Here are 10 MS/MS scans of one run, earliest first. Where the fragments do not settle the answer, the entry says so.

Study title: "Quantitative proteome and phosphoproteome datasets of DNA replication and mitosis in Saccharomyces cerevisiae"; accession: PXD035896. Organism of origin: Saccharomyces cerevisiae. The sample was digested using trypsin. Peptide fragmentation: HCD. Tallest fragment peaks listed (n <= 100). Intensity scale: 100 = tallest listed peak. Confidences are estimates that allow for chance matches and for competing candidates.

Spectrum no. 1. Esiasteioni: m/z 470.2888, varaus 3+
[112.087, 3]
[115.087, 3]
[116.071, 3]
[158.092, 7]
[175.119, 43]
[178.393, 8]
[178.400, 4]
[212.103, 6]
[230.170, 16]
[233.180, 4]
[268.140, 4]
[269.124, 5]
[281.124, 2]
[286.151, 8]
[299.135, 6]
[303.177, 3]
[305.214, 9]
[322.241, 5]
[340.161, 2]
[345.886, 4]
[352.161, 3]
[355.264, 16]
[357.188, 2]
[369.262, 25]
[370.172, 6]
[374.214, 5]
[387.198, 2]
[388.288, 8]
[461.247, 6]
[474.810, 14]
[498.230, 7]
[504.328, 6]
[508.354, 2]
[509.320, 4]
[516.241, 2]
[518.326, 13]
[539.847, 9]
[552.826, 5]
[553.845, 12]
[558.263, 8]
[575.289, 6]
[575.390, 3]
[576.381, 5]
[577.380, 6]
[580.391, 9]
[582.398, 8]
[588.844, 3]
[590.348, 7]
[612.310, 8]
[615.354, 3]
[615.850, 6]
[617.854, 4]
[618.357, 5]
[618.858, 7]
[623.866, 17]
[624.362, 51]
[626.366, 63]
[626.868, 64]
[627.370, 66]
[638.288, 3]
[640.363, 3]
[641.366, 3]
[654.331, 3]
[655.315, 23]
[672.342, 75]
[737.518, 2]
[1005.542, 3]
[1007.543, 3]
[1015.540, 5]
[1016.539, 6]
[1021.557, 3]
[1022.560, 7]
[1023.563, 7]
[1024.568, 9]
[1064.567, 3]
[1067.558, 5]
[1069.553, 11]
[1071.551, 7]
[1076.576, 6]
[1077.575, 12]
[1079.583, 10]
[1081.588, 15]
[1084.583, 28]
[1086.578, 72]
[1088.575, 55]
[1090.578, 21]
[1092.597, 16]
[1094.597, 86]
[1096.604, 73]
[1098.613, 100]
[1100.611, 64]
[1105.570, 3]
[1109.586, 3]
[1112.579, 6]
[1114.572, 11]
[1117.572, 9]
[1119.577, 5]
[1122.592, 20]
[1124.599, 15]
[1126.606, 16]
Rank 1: (tmtpro)-K(tmtpro)PNSAQR
Certainty: firm
Alternatives: none found
Assignments:
112.087 → Imm-R-NH3
158.092 → y1-NH3
175.119 → y1
286.151 → y2-NH3
303.177 → y2
305.214 → whole tag
357.188 → y3-NH3
369.262 → b1++
374.214 → y3
461.247 → y4
474.810 → b3++
509.320 → b4-H2O++
518.326 → b4++
553.845 → b5++
558.263 → y5-NH3
575.289 → y5
654.331 → y6-H2O
655.315 → y6-NH3
672.342 → y6
737.518 → b1

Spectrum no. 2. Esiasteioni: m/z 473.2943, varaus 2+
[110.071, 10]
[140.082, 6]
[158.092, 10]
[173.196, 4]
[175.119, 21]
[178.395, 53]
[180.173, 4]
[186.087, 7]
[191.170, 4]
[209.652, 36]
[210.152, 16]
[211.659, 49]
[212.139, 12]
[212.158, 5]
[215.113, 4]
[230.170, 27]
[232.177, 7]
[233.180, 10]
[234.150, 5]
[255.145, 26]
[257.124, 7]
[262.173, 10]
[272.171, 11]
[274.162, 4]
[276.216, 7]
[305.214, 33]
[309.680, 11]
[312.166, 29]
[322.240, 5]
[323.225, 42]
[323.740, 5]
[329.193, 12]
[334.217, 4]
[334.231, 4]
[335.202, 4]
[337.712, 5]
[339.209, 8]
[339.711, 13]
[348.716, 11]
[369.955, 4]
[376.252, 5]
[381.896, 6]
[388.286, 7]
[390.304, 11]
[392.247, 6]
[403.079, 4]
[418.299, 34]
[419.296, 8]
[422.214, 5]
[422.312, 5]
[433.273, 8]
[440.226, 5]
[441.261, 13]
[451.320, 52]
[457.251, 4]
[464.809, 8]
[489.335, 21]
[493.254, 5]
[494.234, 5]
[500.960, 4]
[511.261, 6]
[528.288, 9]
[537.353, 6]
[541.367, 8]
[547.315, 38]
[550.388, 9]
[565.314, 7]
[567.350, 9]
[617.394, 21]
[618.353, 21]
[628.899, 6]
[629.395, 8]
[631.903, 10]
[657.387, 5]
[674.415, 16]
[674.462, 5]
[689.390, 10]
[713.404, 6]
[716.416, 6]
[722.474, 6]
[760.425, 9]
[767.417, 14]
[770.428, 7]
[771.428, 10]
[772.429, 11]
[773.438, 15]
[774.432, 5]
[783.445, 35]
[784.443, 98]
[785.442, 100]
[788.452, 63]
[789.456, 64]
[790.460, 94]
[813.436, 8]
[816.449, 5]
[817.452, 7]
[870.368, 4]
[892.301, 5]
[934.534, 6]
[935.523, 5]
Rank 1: not identified

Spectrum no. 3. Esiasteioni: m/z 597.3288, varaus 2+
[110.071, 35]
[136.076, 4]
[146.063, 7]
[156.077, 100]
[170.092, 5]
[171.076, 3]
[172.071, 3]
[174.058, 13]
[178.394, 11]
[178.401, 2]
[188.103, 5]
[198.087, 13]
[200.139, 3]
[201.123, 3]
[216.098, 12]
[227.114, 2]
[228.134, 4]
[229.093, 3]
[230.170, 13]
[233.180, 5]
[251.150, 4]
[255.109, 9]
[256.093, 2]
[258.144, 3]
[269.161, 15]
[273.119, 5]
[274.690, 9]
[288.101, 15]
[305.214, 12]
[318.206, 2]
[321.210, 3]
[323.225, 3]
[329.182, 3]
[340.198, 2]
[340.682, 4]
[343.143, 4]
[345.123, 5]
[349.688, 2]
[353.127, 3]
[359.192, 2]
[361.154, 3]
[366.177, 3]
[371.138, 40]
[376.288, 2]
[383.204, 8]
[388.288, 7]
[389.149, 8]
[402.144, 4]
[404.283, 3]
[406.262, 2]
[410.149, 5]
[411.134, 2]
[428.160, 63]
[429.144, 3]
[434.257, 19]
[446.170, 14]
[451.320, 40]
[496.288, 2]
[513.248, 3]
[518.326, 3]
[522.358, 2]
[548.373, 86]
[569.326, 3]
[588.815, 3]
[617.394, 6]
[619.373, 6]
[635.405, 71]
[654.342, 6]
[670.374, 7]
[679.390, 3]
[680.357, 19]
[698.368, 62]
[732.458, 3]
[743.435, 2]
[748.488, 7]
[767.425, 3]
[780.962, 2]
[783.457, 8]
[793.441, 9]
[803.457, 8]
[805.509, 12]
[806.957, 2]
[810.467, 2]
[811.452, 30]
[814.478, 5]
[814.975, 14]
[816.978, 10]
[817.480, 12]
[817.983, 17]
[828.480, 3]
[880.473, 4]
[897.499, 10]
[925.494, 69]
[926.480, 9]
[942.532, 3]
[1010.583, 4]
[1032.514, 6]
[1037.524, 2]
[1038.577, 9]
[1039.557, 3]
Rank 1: (ac)-MNTGISPK(tmtpro)
Certainty: firm
Alternatives: none found
Assignments:
146.063 → a1
174.058 → b1
255.109 → internal-NTG-H2O
258.144 → internal-GIS
273.119 → internal-NTG
288.101 → b2
305.214 → whole tag
359.192 → internal-TGIS
361.154 → a3
371.138 → b3-H2O
389.149 → b3
428.160 → b4-H2O
429.144 → b4-NH3
446.170 → b4
451.320 → y1
548.373 → y2
588.815 → p-NH3++
617.394 → y3-H2O
635.405 → y3
748.488 → y4
805.509 → y5

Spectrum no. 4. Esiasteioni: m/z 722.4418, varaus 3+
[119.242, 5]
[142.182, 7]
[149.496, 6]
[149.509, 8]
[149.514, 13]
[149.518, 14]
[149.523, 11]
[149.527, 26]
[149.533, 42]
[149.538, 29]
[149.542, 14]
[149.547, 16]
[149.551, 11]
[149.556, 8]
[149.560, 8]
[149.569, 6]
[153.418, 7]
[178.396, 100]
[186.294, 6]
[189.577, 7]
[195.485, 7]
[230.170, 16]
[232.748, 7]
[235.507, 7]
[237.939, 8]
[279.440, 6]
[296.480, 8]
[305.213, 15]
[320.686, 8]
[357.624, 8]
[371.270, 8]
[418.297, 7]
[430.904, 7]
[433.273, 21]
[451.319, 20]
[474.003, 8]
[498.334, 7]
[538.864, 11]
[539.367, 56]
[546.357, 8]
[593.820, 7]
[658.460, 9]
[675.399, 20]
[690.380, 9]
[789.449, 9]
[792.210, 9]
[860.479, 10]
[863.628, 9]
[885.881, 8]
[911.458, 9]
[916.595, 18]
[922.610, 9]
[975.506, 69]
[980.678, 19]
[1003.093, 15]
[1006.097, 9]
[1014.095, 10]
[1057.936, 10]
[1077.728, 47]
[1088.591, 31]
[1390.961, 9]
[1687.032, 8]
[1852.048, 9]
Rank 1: (tmtpro)-QIENADLPPK(tmtpro)K(tmtpro)
Certainty: firm
Alternatives: none found
Assignments:
305.213 → whole tag
433.273 → b1
451.319 → y1
539.367 → y4++
546.357 → b2
675.399 → b3
789.449 → b4
860.479 → b5
975.506 → b6
980.678 → y3
1077.728 → y4
1088.591 → b7

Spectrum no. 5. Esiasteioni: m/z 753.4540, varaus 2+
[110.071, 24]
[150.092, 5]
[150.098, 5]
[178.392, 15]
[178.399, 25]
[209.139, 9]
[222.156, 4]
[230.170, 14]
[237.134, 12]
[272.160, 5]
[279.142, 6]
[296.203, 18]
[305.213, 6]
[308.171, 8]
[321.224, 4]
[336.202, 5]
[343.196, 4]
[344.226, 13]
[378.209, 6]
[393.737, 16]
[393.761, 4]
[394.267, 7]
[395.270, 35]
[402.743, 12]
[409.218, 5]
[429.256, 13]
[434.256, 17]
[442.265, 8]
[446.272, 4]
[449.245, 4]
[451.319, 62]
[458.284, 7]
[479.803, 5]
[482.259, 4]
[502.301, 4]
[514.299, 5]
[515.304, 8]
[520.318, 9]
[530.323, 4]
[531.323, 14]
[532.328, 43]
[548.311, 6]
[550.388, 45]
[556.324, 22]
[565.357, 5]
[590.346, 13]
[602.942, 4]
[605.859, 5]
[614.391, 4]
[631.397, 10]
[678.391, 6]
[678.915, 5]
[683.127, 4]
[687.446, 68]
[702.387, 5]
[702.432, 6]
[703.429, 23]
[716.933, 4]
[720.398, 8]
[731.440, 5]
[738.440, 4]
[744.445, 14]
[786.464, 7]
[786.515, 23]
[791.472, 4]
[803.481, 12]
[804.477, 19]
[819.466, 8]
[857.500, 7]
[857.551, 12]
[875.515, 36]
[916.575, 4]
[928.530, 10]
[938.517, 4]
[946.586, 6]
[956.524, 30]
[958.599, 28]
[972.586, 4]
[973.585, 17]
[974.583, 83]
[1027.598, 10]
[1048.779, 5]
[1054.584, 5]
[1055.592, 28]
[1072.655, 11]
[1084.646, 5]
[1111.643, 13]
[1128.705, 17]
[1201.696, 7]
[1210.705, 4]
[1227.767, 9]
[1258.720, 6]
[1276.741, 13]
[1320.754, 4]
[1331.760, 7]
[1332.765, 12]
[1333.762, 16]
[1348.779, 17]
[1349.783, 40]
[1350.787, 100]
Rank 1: unknown

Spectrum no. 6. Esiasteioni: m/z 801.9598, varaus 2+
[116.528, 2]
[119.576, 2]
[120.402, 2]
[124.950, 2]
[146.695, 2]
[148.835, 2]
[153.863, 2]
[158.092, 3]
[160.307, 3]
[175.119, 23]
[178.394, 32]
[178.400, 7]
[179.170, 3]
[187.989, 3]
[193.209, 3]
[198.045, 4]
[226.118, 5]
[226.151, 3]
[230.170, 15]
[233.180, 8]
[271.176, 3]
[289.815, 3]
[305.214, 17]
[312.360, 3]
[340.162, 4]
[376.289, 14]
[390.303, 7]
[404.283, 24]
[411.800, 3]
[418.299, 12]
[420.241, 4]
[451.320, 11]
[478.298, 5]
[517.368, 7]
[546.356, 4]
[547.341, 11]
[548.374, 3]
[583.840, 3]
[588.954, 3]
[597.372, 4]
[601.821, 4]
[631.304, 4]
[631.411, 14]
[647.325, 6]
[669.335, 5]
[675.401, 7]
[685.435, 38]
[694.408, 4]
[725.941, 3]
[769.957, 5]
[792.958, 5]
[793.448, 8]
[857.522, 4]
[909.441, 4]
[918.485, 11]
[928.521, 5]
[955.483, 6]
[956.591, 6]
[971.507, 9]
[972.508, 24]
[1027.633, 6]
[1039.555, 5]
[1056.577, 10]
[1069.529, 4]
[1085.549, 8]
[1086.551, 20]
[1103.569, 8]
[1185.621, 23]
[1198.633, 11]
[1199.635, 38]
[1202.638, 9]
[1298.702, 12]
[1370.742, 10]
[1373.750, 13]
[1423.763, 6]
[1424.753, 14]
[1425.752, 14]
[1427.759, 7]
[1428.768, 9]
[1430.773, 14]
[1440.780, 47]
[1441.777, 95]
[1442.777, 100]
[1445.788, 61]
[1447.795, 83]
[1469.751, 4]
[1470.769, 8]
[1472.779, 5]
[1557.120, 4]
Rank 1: (tmtpro)-LEQQDANVILR
Certainty: good
Alternatives: none found
Assignments:
158.092 → y1-NH3
175.119 → y1
271.176 → y2-NH3
305.214 → whole tag
390.303 → a1
418.299 → b1
547.341 → b2
597.372 → y5-NH3
675.401 → b3
685.435 → y6
792.958 → p-H2O++
793.448 → p-NH3++
918.485 → b5
928.521 → y8
971.507 → b6-H2O
1039.555 → y9-NH3
1056.577 → y9
1085.549 → b7-H2O
1103.569 → b7
1185.621 → y10
1202.638 → b8
1298.702 → b9-NH3

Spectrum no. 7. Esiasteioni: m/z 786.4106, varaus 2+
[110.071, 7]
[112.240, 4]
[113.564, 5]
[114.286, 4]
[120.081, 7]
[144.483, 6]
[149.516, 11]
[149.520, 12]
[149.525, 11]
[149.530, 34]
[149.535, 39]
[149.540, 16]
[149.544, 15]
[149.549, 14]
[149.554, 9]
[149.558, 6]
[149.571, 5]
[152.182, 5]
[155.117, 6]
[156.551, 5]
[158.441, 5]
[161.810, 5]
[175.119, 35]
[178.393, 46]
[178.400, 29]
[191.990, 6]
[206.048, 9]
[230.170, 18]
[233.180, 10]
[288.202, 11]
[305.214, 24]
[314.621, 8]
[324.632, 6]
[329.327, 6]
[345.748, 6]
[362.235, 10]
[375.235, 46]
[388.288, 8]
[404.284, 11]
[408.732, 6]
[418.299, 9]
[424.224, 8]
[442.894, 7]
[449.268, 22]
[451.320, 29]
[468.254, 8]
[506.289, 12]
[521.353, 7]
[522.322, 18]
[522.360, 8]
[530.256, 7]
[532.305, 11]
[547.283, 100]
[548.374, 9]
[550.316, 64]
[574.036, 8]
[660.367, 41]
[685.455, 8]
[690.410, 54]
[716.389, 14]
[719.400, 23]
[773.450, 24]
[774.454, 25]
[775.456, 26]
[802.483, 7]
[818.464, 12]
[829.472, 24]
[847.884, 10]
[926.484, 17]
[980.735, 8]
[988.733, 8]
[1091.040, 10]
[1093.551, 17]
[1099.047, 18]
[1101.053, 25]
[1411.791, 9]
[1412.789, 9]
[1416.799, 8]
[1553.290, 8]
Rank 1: no confident match

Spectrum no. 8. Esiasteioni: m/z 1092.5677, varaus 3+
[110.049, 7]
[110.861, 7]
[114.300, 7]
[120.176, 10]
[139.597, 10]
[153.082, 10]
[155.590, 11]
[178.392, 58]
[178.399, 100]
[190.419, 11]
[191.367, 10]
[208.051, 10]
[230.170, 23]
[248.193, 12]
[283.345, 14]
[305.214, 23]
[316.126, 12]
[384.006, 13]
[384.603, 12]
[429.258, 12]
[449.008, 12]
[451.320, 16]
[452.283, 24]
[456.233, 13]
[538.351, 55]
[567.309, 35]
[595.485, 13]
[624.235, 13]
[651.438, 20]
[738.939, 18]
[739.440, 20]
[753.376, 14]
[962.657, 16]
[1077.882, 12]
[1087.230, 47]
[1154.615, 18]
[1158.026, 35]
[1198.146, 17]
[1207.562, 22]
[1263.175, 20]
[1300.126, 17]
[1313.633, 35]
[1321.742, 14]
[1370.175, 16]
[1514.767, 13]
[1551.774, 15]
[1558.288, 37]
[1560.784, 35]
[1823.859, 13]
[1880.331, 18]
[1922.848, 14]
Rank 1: (tmtpro)-FDADESQASASAVTDRQDDVLVISK(tmtpro)
Certainty: good
Alternatives: none found
Assignments:
305.214 → whole tag
451.320 → y1
452.283 → b1
538.351 → y2
567.309 → b2
651.438 → y3
738.939 → y10++
739.440 → y10++ iso1
753.376 → b4
962.657 → y6

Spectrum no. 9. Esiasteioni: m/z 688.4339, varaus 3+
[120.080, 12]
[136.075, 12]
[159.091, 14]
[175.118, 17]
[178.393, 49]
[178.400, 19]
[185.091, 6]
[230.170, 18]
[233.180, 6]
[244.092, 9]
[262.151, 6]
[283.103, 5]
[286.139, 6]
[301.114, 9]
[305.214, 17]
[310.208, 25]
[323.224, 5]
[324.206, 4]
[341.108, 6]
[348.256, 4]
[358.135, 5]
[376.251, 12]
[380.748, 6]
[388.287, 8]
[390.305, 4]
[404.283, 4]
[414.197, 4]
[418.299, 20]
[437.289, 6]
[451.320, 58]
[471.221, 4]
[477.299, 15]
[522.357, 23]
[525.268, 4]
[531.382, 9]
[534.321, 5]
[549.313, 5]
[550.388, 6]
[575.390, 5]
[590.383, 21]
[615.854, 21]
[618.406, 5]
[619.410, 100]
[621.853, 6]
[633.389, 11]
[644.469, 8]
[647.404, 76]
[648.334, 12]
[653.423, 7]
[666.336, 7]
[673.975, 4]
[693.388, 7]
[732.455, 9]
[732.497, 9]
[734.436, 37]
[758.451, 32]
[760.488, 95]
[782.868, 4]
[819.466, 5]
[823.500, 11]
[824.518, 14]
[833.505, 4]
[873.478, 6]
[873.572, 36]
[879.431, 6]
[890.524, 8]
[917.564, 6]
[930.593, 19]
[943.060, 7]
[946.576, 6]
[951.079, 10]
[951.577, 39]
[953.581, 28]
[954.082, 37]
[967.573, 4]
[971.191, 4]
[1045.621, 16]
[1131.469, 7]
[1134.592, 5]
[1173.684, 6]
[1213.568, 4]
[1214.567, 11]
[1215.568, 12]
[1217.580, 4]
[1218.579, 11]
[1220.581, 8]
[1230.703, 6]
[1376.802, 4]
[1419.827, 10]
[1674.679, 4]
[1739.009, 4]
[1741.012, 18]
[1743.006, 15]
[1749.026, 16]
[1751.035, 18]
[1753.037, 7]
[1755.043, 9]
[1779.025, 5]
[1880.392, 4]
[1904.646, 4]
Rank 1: (tmtpro)-LLINK(tmtpro)DASLALQR
Certainty: fair
Alternatives: none found
Assignments:
175.118 → y1
305.214 → whole tag
390.305 → a1
418.299 → b1
531.382 → b2
644.469 → b3
653.423 → b6++
732.455 → b8++
758.451 → y7
823.500 → y12++
824.518 → b10++
873.478 → y8
1419.827 → y10

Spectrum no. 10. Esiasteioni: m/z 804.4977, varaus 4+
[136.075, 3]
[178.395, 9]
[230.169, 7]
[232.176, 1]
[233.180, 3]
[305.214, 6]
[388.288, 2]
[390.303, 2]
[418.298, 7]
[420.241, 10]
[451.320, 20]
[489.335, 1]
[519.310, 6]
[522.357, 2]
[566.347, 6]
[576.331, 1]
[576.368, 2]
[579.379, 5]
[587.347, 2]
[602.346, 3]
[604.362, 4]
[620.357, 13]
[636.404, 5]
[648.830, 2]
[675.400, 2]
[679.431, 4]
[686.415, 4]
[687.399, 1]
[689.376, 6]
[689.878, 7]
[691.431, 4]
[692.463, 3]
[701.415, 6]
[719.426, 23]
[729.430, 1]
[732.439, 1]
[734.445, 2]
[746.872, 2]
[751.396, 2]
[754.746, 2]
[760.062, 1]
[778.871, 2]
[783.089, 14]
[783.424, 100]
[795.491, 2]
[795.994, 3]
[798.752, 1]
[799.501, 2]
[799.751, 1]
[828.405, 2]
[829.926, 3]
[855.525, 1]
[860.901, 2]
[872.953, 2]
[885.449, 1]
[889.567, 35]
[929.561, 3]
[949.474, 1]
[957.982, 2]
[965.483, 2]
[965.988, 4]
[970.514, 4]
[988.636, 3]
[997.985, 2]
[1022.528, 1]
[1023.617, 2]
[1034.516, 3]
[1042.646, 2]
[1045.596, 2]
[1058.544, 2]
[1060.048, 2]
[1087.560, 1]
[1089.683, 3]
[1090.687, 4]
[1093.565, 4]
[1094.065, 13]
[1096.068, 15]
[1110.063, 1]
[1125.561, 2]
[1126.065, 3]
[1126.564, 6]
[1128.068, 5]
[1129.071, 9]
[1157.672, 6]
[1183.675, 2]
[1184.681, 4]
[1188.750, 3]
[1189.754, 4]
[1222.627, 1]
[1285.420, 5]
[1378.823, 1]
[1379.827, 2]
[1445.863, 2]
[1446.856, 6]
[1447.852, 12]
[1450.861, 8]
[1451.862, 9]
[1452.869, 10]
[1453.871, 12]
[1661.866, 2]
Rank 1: unassigned